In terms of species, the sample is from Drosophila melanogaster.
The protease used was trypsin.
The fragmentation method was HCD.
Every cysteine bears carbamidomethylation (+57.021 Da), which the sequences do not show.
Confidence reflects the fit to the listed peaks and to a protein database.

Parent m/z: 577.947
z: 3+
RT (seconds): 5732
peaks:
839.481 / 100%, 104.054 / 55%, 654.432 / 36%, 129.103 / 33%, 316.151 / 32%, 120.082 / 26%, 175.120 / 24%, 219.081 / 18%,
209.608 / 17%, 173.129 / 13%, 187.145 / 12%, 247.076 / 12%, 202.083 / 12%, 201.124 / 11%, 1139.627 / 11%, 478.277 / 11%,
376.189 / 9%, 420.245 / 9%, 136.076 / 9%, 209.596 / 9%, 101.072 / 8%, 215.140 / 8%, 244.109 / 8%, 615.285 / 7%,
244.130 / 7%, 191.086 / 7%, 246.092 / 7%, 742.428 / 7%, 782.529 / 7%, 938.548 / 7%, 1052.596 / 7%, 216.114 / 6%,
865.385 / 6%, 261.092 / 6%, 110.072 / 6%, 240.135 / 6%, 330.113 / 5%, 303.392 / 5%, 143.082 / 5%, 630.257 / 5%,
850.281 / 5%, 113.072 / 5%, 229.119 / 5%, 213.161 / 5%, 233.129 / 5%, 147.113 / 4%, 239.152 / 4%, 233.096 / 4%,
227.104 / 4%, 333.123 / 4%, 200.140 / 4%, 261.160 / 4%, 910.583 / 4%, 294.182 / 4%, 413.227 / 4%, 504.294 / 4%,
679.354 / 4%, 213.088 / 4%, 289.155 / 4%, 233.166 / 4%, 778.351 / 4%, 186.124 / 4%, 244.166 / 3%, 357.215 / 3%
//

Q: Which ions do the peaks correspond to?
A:
104.054	M immonium
136.076	Y immonium
175.120	y1+
200.140	y3-NH3++
246.092	b3+
333.123	int. MSN
420.245	y6++
679.354	y11++
742.428	y5+
839.481	y6+
938.548	y7+
1052.596	y8+
1139.627	y9+

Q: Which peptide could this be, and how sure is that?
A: GGMESMSNVPYYLKR (prob. 0.99)

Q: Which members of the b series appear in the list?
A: b3.

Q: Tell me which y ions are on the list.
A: y1, y5, y6, y7, y8, y9 and y11.